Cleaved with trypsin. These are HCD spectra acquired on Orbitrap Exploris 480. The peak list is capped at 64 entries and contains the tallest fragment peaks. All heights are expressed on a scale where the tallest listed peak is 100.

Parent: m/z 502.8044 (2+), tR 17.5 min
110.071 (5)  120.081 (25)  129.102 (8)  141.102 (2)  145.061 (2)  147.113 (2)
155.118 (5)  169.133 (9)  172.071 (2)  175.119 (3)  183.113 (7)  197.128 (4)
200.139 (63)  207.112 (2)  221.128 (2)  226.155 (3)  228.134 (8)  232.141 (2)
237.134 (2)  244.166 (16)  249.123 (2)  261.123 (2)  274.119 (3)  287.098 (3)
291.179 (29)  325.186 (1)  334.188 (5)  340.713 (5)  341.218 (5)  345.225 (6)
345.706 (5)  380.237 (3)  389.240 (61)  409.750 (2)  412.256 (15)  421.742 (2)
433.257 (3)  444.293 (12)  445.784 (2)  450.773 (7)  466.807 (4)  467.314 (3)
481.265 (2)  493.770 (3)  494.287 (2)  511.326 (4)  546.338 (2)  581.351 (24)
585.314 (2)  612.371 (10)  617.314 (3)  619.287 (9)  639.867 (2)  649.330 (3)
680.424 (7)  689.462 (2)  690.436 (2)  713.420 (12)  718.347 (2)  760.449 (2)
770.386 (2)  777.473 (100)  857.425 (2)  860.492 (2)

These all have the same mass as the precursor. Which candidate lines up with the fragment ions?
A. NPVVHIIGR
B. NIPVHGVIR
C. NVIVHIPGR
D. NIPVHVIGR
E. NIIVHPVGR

Answer: D, NIPVHVIGR. b and y ions that find a matching peak: 4 for A, 11 for B, 3 for C, 13 for D and 7 for E.

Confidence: 0.99
Annotated peaks: imm H = 110.071, internal PV-CO = 169.133, y1 = 175.119, internal PV = 197.128, a2 = 200.139, b2 = 228.134, y2 = 232.141, internal VH = 237.134, y5^2+ = 291.179, b3 = 325.186, internal PVH = 334.188, y6^2+ = 340.713, y3 = 345.225, y7^2+ = 389.240, internal PVHV = 433.257, y4 = 444.293, y8^2+ = 445.784, p-NH3^2+ = 494.287, internal PVHVI = 546.338, y5 = 581.351, y6 = 680.424, y7-NH3 = 760.449, y7 = 777.473